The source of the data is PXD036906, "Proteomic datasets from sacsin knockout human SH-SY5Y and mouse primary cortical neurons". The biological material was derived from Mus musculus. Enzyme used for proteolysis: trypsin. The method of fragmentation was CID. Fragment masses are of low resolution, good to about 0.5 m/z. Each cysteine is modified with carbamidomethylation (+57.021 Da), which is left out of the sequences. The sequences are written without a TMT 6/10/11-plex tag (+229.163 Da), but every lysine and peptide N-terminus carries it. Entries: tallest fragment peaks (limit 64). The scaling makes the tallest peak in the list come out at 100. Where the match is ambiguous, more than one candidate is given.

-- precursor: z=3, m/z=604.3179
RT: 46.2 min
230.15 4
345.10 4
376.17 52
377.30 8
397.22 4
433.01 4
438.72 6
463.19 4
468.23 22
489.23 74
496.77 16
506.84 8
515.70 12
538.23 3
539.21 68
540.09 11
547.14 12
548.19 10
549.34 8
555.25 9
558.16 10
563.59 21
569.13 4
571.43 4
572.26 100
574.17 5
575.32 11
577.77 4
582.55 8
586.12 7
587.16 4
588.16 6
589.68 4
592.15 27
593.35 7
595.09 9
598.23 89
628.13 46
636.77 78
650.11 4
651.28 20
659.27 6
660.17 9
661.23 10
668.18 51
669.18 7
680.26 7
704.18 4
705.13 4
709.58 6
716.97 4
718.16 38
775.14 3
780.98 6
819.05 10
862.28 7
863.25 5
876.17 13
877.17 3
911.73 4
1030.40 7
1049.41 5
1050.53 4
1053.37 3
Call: SMEQNGPGLEYK
Certainty: 0.99
Mods: only the fixed ones
Calculated monoisotopic mass: 1809.9337 Da
Error: -1.0 ppm
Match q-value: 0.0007
From protein: Neural cell adhesion molecule L1-like protein (Chl1, P70232)
Location: 737-748
Organism: Mus musculus
Order not fixed by the main ion series: S1-Q4, P7-G8
Peak annotations:
y1: 376.17
y1 isotope: 377.30
b6++: 438.72
y6++: 468.23
y7++: 496.77
b8-H2O++: 506.84
b8++: 515.70
y2: 539.21
y2 isotope: 540.09
b9++: 572.26
prec-H2O+++: 598.23
b10++: 636.77
y3-H2O: 650.11
y3-NH3: 651.28
y3: 668.18
y3 isotope: 669.18
b4: 705.13
b11++: 718.16
b5: 819.05
b6: 876.17
b6 isotope: 877.17
b8: 1030.40